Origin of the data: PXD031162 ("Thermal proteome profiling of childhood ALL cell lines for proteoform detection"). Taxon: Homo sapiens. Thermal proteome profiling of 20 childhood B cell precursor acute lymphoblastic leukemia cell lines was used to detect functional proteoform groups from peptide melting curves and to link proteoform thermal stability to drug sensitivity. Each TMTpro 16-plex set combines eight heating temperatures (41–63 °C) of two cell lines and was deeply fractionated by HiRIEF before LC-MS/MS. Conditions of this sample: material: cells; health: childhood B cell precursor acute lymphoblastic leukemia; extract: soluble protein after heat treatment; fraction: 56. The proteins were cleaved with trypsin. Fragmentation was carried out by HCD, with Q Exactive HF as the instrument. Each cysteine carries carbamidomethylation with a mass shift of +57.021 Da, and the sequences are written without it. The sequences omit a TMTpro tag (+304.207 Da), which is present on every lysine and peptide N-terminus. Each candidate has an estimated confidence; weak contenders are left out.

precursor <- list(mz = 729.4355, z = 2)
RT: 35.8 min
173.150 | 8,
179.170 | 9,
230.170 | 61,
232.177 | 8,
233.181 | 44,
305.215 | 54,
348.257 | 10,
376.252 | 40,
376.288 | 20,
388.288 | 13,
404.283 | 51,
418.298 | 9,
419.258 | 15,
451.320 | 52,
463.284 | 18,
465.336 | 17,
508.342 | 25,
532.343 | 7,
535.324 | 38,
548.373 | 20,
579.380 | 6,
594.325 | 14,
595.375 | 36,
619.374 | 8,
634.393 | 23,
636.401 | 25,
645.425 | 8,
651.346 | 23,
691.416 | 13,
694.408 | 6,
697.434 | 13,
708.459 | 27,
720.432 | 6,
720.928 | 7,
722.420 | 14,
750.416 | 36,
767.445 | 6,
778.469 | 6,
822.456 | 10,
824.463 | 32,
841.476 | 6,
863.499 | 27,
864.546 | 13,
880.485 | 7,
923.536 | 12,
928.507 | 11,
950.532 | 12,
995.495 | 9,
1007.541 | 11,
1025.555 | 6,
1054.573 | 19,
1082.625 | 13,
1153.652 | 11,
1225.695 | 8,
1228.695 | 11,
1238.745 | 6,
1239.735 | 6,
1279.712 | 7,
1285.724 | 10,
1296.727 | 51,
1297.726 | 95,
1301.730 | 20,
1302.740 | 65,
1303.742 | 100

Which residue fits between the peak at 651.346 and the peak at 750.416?
Difference 99.070, in line with valine (V) (residue mass 99.068).

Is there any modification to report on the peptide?
No, none.

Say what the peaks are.
451.320  y1+ +K
508.342  y2+ +G
595.375  y3+ +S
708.459  y4+ +L
864.546  y6+ +GV
1082.625  y8+ +SM
376.252  b1+ +A
463.284  b2+ +S
594.325  b3+ +M
651.346  b4+ +G
750.416  b5+ +V
863.499  b6+ +L
950.532  b7+ +S
348.257  a1+
722.420  a5+
720.432  prec-H2O++
720.928  prec-NH3++
305.215  tag ion

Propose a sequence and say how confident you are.
1. ASMGVLSGK (confidence 0.99)

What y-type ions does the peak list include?
y1, y2, y3, y4, y6 and y8.

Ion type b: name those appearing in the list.
b1, b2, b3, b4, b5, b6 and b7.

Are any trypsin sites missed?
No missed cleavages.

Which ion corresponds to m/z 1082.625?
The ion observed at m/z 1082.625 is y8+. It represents the last 8 residues (SMGVLSGK), charge 1+.